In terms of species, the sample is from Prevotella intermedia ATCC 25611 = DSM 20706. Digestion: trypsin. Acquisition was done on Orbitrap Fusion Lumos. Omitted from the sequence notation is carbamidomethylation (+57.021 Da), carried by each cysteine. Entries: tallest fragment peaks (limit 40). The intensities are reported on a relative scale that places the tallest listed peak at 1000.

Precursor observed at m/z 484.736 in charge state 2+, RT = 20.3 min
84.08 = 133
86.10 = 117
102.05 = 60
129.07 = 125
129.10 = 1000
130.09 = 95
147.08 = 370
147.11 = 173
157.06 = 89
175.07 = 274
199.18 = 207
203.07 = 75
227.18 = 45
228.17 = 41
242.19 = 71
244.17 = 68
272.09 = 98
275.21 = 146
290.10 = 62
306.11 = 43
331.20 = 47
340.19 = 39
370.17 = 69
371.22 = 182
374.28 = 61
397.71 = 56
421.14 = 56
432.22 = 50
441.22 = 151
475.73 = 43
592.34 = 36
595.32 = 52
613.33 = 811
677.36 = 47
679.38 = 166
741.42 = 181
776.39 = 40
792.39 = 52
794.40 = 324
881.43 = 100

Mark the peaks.
147.11  y1 +K
275.21  y2 +K
374.28  y3 +V
592.34  y4 +W[Dioxidation]
679.38  y5 +S
340.19  y5^2
794.40  y6 +D
397.71  y6^2
881.43  y7 +S
441.22  y7^2
175.07  b2 +SS
290.10  b3 +D
129.10  y1-H2O
130.09  y1-NH3
776.39  y6-H2O
432.22  y7-H2O^2
157.06  b2-H2O
272.09  b3-H2O
147.08  a2
475.73  parent-H2O^2
203.07  internal-SD
228.17  internal-VK
306.11  internal-SW[Dioxidation]
421.14  internal-DSW[Dioxidation]
84.08  Imm-K-NH3

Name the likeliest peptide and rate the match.
SSDSW[Dioxidation]VKK
How sure: probable

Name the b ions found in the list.
b2 and b3.

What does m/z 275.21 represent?
Identity of m/z 275.21: y2 - the last 2 residues (KK), charge 1+.